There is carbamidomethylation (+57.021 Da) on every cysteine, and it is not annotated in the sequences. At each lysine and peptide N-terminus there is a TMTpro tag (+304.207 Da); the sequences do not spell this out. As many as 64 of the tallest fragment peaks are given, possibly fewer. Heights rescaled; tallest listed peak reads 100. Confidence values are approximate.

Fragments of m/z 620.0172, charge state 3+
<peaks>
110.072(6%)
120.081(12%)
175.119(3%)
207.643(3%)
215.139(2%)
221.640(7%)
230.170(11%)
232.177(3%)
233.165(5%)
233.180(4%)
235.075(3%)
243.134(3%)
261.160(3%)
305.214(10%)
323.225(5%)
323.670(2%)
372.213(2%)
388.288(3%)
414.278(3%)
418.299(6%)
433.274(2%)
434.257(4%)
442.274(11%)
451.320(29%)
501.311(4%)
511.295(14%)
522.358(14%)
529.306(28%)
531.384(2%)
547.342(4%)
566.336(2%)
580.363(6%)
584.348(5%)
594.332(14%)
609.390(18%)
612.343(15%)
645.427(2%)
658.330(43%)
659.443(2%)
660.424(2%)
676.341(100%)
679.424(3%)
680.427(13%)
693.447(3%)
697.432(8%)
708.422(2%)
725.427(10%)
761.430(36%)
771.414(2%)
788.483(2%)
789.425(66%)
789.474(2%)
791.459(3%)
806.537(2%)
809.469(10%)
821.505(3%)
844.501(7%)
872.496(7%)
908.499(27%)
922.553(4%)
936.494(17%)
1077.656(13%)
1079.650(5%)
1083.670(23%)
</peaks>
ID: HSM[Oxidation]LFIEASAK, 99%
Modified residues: oxidation on M3
Chemical formula: C71[13C]14H138N16[15N]4O23S
Mass error: -1.0 ppm
Explained intensity: 77%
Bond coverage: 10 of 10
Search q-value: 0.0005
Neutral mass: 1857.030 Da
Order not shown by the fragments: none
Ion assignments:
  676.341 b(3)
  789.425 b(4)
  658.330 b(3)-H2O
  761.430 a(4)
  451.320 y(1)
  529.306 b(2)
  908.499 a(5)
  609.390 y(3)
  936.494 b(5)
  612.343 b(3)-CH4SO
  511.295 b(2)-H2O
  522.358 y(2)
  680.427 y(4)
  120.081 imm(F)
  442.274 b(1)
  725.427 b(4)-CH4SO
  305.214 intact tag
  809.469 y(5)
  221.640 b(1) 2+
  872.496 b(5)-CH4SO
  110.072 imm(H)
  233.165 LF-CO internal
  922.553 y(6)
  501.311 a(2)
  261.160 LF internal
  243.134 IE internal
  414.278 a(1)
  791.459 y(5)-H2O
  235.075 SM[Oxidation] internal
  771.414 b(4)-H2O
  215.139 IE-CO internal

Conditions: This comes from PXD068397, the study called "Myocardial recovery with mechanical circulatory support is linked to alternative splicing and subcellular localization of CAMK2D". The analysed material came from Homo sapiens. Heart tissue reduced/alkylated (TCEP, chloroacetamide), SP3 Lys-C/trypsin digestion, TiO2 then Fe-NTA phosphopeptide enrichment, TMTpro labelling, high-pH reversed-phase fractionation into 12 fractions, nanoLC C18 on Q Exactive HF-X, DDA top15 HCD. enzyme=trypsin. MS used: Q Exactive HF-X. Peaks come from MaxQuant's processed lists, in which most multiply charged fragments are given as 1+.